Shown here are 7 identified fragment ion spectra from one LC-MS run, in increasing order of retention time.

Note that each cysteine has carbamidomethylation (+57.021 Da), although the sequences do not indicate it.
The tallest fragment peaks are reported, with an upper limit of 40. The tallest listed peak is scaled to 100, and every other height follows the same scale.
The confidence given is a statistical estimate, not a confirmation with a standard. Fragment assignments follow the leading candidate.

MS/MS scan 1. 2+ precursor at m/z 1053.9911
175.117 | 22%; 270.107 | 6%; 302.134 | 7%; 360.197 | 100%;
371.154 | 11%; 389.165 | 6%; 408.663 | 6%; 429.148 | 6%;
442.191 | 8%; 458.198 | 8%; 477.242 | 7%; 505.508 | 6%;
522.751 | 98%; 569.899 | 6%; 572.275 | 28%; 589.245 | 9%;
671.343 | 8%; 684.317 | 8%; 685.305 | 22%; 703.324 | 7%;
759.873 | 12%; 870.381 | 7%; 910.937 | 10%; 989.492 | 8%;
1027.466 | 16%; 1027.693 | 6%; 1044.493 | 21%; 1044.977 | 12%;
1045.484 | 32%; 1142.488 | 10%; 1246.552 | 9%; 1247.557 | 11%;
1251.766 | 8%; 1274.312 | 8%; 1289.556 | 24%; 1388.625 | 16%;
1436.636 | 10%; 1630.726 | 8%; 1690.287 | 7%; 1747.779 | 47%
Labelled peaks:
175.117  y1 +R
360.197  y3 +AN
572.275  y5 +PD
671.343  y6 +V
1044.493  y9 +GCR
522.751  y9^2
703.324  y12^2 +VFD
759.873  y13^2 +L
389.165  b4
589.245  b6 +AE
1436.636  b13
1747.779  b16 +VPD
458.198  y4-17
1027.466  y9-17
1142.488  y10-17
1289.556  y11-17
1388.625  y12-17
270.107  b3-18
371.154  b4-18
442.191  b5-18
684.317  b7-18
1044.977  p-18^2
1045.484  p-17^2
302.134  int. ETA
Top candidate: ASETAELVFDGCRVPDANR
Estimated confidence: highly likely
Modified residues: only the fixed ones; Elemental formula: C87H139N27O32S; Precursor error: -5.9 ppm; Species: Flavobacterium johnsoniae

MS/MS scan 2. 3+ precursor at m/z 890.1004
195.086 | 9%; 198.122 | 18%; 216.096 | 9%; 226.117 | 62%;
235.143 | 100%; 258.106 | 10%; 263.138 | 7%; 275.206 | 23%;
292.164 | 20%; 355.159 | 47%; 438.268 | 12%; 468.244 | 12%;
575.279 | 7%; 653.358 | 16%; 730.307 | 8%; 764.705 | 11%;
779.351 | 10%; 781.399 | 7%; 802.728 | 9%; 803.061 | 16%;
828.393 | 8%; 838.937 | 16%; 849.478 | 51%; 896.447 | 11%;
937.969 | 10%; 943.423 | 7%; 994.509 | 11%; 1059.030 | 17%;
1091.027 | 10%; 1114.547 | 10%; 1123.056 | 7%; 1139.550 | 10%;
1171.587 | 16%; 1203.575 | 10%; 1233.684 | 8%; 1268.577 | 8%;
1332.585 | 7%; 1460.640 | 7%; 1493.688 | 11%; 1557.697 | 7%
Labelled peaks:
275.206  y2 +KK
438.268  y3 +Y
653.358  y5 +TN
849.478  y7 +PV
1233.684  y10 +LRD
838.937  y13^2 +QWE
896.447  y14^2 +D
1091.027  y17^2 +ELM[+15.9949]
1203.575  y19^2 +PQ
802.728  y19^3
263.138  b2 +YV
1059.030  y17-64^2
1171.587  y19-64^2
235.143  a2
198.122  int. PQ-28
216.096  int. TN
226.117  int. PQ
258.106  int. QE
292.164  int. YK
355.159  int. PQE
468.244  int. PQEL
575.279  int. PVTNY
730.307  int. PQELM[+15.9949]D
803.061  y19^3+i
Top candidate: YVPQELM[+15.9949]DQWELRDPVTNYKK
Estimated confidence: highly likely
Modified residues: oxidation on M7; Elemental formula: C120H182N30O37S; Precursor error: -7.8 ppm; Species: Flavobacterium johnsoniae

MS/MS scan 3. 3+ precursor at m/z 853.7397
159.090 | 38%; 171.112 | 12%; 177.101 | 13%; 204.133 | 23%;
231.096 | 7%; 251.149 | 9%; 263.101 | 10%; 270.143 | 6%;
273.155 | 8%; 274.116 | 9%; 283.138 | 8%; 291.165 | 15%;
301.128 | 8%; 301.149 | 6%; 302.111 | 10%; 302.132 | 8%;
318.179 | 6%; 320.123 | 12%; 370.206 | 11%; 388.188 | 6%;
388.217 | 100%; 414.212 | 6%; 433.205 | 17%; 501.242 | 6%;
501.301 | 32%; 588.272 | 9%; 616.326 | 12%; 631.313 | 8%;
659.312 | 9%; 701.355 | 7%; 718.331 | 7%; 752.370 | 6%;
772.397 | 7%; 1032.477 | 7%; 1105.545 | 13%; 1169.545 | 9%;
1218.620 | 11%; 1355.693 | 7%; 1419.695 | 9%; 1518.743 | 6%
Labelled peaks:
204.133  y2 +GK
291.165  y3 +S
388.217  y4 +P
501.301  y5 +L
616.326  y6 +D
1169.545  y11
1419.695  y13 +HL
171.112  b2 +LG
318.179  b3 +F
433.205  b4 +D
273.155  y3-18
370.206  y4-18
1105.545  y11-64
1355.693  y13-64
1518.743  y14-64
251.149  int. HL
263.101  int. FD
274.116  int. DW-28
301.128  int. YH
302.111  int. DW
320.123  int. GFD
414.212  int. LYH
501.242  int. SLYH
159.090  immonium W
Top candidate: LGFDWASSLYHLSYGM[+15.9949]VDLPSGK
Estimated confidence: highly likely
Modified residues: oxidation on M16; Elemental formula: C118H171N27O35S; Precursor error: -7.0 ppm; Species: Flavobacterium johnsoniae

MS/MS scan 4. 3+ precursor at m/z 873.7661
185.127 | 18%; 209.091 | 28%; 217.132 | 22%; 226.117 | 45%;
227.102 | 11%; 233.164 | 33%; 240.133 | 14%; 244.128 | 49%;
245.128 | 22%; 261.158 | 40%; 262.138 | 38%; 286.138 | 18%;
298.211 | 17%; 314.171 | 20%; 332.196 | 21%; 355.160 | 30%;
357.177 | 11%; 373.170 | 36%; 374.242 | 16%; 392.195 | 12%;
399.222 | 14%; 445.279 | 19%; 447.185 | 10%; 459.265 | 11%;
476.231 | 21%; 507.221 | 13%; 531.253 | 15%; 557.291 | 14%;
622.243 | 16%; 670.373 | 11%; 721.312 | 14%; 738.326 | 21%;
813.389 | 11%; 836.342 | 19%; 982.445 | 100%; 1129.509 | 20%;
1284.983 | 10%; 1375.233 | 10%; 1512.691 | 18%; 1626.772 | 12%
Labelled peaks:
262.138  y2 +DK
476.231  y4 +DV
738.326  y6 +FD
982.445  y8 +PF
1129.509  y9 +F
244.128  b2 +DK
373.170  b3 +E
557.291  b5 +LA
670.373  b6 +I
1512.691  y13-64
226.117  b2-18
227.102  b2-17
355.160  b3-18
185.127  int. LA
217.132  int. FP-28
233.164  int. IF-28
245.128  int. FP
261.158  int. IF
298.211  int. LAI
314.171  int. ELA
332.196  int. AIF
374.242  int. IFI
392.195  int. FPF
445.279  int. LAIF
507.221  int. PFFD
622.243  int. PFFDD
721.312  int. PFFDDV
Top candidate: DKELAIFIIGM[+15.9949]DKFPFFDDVDK
Estimated confidence: highly likely
Modified residues: oxidation on M11; Elemental formula: C123H183N25O36S; Precursor error: -8.1 ppm; Species: Flavobacterium johnsoniae

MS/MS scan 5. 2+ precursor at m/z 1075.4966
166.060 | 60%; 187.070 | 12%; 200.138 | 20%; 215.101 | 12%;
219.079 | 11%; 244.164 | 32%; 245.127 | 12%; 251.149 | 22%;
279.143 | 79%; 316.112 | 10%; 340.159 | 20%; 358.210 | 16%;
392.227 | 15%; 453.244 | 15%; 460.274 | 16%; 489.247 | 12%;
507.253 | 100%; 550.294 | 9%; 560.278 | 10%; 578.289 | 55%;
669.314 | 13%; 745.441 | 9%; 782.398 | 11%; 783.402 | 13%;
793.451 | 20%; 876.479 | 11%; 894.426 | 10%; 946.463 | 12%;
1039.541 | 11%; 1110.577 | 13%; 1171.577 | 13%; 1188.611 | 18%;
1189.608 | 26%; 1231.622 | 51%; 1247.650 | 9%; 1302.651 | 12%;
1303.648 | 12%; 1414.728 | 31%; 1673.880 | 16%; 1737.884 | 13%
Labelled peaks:
460.274  y4
745.441  y7 +ATI
876.479  y8 +M
1039.541  y9 +Y
1110.577  y10 +A
219.079  b2 +MS
Top candidate: MSIGEETEYAYMATIEALK
Estimated confidence: highly likely
Modified residues: none; Elemental formula: C94H148N20O33S2; Precursor error: -8.0 ppm; Species: Flavobacterium johnsoniae

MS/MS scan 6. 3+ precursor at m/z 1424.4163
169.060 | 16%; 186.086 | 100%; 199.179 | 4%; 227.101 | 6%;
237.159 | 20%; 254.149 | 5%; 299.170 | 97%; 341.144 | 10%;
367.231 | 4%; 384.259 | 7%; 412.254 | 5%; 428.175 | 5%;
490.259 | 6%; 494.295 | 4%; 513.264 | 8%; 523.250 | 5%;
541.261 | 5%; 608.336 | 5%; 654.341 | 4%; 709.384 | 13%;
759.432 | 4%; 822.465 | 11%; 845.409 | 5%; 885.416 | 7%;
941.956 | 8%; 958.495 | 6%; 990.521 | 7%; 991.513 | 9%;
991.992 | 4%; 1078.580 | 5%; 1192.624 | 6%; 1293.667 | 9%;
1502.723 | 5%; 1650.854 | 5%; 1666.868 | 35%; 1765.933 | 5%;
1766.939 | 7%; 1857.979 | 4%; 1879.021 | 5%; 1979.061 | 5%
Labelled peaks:
494.295  y4
608.336  y5 +N
709.384  y6 +T
822.465  y7 +I
1078.580  y9 +QQ
1192.624  y10 +N
1293.667  y11 +T
1666.868  y14 +PYL
1765.933  y15 +V
1879.021  y16 +L
186.086  b2 +GQ
299.170  b3 +L
412.254  b4 +I
169.060  b2-17
384.259  a4
227.101  int. PE
341.144  int. PEN
428.175  int. PENS
541.261  int. PENSL
654.341  int. PENSLL
1766.939  y15+i
Top candidate: GQLIPENSLLM[+15.9949]STTATIGEHALVLVPYLTNQQITNFSLK
Estimated confidence: highly likely
Modified residues: oxidation on M11; Elemental formula: C191H312N48O60S; Precursor error: -6.7 ppm; Species: Flavobacterium johnsoniae

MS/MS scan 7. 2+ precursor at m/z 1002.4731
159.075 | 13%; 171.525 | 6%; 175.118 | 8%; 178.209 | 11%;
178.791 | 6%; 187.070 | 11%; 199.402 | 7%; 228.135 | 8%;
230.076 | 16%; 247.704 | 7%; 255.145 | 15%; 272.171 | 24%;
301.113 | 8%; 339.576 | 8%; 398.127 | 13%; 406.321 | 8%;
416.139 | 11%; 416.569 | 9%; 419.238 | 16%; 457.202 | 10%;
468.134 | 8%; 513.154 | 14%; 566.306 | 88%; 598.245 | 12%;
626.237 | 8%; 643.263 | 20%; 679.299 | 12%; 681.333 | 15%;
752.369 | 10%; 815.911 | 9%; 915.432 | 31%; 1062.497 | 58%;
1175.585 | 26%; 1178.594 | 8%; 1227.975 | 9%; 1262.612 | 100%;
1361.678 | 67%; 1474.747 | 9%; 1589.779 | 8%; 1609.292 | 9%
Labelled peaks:
175.118  y1 +R
272.171  y2 +P
419.238  y3 +F
566.306  y4 +F
681.333  y5 +D
752.369  y6 +A
915.432  y7 +Y
1062.497  y8 +F
1175.585  y9 +I
1262.612  y10 +S
1361.678  y11 +V
187.070  b2 +DA
301.113  b3 +N
416.139  b4 +D
643.263  b6 +NL
255.145  y2-17
398.127  b4-18
513.154  b5-17
626.237  b6-17
159.075  a2
228.135  int. NL
230.076  int. ND
457.202  int. NDNL
Top candidate: DANDNLVSIFYADFFPR
Estimated confidence: almost certain
Modified residues: none; Elemental formula: C93H130N22O28; Precursor error: -5.4 ppm; Species: Flavobacterium johnsoniae

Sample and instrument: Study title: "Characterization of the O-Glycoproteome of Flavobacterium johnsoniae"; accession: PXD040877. Taxon: Flavobacterium johnsoniae UW101. Conditions of this sample: strain: UW101; material: soluble fraction; extract: SDS-PAGE gel bands, trypsin digest. Digest: trypsin. Acquisition was done on Orbitrap Fusion Lumos.